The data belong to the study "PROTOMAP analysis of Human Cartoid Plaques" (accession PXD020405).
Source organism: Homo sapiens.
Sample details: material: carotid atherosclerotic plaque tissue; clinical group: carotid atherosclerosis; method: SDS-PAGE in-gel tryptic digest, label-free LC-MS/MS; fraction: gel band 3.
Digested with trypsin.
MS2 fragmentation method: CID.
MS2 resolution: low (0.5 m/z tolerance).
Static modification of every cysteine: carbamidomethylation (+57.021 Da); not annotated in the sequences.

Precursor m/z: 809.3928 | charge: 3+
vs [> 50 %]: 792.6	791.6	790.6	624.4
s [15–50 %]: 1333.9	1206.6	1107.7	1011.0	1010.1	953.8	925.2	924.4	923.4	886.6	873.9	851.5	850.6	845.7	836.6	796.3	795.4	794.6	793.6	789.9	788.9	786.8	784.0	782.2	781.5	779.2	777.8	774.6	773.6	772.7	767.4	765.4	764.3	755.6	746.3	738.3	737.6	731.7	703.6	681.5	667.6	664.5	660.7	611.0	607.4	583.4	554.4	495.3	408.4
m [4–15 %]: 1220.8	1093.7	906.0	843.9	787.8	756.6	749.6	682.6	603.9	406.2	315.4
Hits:
  VSVLCQENYLIQEGEE[Methyl]ITCK [very weak, 20%]
  VSVLCQE[Methyl]NYLIQEGEEITCK [very weak, 10%]
  VSVLCQENYLIQEGE[Methyl]EITCK [very weak, 5%]
  something else [moderate, 65%]
The doubt is over which residue is modified.
Measured neutral mass: 2425.157 Da
Assigned peaks (best match): 850.6 y_7 | 408.4 y_3 | 611.0 y_10++ | 667.6 y_11++ | 1010.1 b_17++ | 1333.9 y_11 | 660.7 b_11++ | 1206.6 b_10 | 554.4 y_9++ | 1107.7 y_9 | 953.8 b_16++ | 664.5 y_5 | 603.9 b_10++ | 1220.8 y_10 | 1093.7 b_9